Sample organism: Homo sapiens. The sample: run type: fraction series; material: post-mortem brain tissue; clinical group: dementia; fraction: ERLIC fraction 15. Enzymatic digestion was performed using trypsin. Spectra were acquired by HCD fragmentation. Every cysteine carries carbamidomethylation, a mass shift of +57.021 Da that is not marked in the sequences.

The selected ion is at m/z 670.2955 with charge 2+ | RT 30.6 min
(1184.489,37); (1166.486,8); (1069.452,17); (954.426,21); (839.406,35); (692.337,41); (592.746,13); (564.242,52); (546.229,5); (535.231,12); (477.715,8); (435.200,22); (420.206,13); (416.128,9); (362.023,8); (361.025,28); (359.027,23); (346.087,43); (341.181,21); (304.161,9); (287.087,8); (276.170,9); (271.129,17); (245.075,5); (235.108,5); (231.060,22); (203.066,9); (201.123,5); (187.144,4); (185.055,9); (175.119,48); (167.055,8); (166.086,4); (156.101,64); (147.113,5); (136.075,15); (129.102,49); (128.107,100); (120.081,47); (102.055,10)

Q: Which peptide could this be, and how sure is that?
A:
  (ac)-LDDDFKEMER 99%

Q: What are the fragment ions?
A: 128.107 is a1, 156.101 is b1, 564.242 is y4, 175.119 is y1, 120.081 is immonium F, 346.087 is int(DDD), 692.337 is y5, 1184.489 is y9, 839.406 is y6, 435.200 is y3, 231.060 is int(DD), 954.426 is y7, 1069.452 is y8, 271.129 is b2, 420.206 is y6++, 592.746 is y9++, 535.231 is y8++, 102.055 is immonium E, 276.170 is int(FK), 304.161 is y2, 203.066 is int(DD-CO), 477.715 is y7++, 1166.486 is y9-H2O, 546.229 is y4-H2O

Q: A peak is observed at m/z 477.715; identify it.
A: m/z 477.715 represents y7++, namely the last 7 residues (DFKEMER), charge 2+.

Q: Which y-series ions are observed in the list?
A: y1, y2, y3, y4, y5, y6, y7, y8 and y9.